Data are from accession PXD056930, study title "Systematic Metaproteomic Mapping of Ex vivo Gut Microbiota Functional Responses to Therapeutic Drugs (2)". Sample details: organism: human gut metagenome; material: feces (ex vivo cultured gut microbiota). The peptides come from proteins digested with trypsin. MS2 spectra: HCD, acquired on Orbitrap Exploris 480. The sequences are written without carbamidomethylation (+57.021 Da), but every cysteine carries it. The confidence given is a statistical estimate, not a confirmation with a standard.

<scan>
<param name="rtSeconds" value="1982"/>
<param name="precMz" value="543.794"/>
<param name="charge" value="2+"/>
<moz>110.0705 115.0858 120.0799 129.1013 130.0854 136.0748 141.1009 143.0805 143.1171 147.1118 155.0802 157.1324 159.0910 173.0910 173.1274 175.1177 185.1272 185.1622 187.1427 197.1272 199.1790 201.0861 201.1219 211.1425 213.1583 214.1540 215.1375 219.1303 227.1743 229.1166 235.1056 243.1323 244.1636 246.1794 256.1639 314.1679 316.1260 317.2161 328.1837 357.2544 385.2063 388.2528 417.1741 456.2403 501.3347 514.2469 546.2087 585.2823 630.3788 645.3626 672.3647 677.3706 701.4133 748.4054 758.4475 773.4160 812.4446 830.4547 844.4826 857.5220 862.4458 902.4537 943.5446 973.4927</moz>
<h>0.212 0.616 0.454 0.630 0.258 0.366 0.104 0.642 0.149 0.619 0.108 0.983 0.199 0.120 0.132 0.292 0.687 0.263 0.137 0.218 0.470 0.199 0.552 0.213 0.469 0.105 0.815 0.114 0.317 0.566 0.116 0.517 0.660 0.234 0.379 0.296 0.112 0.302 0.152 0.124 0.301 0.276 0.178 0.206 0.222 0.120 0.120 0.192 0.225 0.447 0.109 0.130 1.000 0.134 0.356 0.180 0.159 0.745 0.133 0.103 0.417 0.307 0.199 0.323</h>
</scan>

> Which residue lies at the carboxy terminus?
Lysine, i.e. K.

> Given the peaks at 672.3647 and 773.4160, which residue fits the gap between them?
Gap 101.0513: threonine (T), residue mass 101.0477.

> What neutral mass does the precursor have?
1085.573 Da, which is the difference m/z − 1.00728 multiplied by 2.

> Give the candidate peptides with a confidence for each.
IAETWELPK
Reliability: 99%
Also possible: none

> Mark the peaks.
y1-H2O (129.1013); y1-NH3 (130.0854); y1 (147.1118); a2 (157.1324); immonium W (159.0910); b2 (185.1272); y2 (244.1636); b3 (314.1679); internal ETW (417.1741); y5 (672.3647); y6 (773.4160); y7 (902.4537); y8 (973.4927)
Likely interfering peptide: AALEAELAAVK, charge 2, m/z 543.31; its peaks: b2 (143.0805); y2 (246.1794); b3 (256.1639); y3 (317.2161); b4 (385.2063); y4 (388.2528); b5 (456.2403); y5 (501.3347); b6 (585.2823); y6 (630.3788); y7 (701.4133); y8 (830.4547); y9 (943.5446)